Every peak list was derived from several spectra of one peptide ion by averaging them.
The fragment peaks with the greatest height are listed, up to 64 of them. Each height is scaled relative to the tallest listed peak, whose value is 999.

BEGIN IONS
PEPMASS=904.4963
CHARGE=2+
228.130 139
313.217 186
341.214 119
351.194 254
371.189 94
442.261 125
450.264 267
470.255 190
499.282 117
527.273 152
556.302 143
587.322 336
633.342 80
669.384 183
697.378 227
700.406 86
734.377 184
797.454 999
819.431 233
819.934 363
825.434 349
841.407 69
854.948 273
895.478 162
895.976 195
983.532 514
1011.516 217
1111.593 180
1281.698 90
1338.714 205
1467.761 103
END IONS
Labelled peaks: 228.13 = b_3, 313.22 = a_4, 341.21 = b_4, 351.19 = y_3, 371.19 = int(AGIE), 442.26 = a_5, 450.26 = y_4, 470.26 = b_5, 499.28 = a_6, 527.27 = b_6, 556.30 = y_9^2+, 587.32 = y_5, 669.38 = a_8, 697.38 = b_8, 700.41 = y_6, 734.38 = y_13^2+, 797.45 = y_7, 819.43 = y_15^2+, 819.93 = y_15^2+ M+1, 825.43 = b_9, 854.95 = y_16^2+, 895.48 = precursor-18^2+, 895.98 = precursor-17^2+, 983.53 = y_8, 1011.52 = b_10, 1111.59 = y_9, 1281.70 = y_11, 1338.71 = y_12, 1467.76 = y_13
Candidate peptides:
1. VAGIEGGLQWPLHVFGK: confident
Molecular formula: C86H130N22O21 | Theoretical neutral mass: 1806.9781 Da | Explained intensity: 98% | Bond coverage: 13 of 16

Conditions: Species of origin: Zea mays. The spectra were recorded with CID fragmentation.